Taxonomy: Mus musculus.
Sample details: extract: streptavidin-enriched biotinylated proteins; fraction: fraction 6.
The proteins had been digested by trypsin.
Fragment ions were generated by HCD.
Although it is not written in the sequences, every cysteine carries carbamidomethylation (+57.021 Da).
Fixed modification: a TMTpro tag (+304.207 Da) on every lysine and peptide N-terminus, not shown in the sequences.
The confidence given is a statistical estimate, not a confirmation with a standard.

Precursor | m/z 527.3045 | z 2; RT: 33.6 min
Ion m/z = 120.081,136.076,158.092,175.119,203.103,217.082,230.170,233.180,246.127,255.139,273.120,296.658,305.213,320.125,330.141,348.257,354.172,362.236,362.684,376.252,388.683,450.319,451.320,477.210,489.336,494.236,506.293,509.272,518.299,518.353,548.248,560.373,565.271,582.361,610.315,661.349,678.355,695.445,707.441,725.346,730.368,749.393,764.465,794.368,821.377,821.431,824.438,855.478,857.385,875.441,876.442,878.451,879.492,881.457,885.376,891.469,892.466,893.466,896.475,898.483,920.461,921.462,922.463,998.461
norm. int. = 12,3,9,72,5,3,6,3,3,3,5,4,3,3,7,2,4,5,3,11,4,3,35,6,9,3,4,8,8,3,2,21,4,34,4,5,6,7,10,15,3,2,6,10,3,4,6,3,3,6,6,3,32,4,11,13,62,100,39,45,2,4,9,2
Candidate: ALAFGDR
Probability correct: 99%
Elemental formula: C41[13C]7H77N11[15N]2O13
Calculated mass: 1052.5939 Da
Cleavages seen: 6 of 6
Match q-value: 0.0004
Protein match: Malonate--CoA ligase ACSF3, mitochondrial (Acsf3, Q3URE1)
Taxon: Mus musculus
Stretches of unproven order: none
Peak annotations: 175.119 is y1+, 494.236 is y4+, 565.271 is y5+, 678.355 is y6+, 376.252 is b1+, 489.336 is b2+, 560.373 is b3+, 707.441 is b4+, 764.465 is b5+, 879.492 is b6+, 158.092 is y1-NH3+, 273.120 is y2-NH3+, 330.141 is y3-NH3+, 477.210 is y4-NH3+, 548.248 is y5-NH3+, 348.257 is a1+, 518.299 is precursor-H2O++, 320.125 is internal FGD, 120.081 is imm(F), 305.213 is whole tag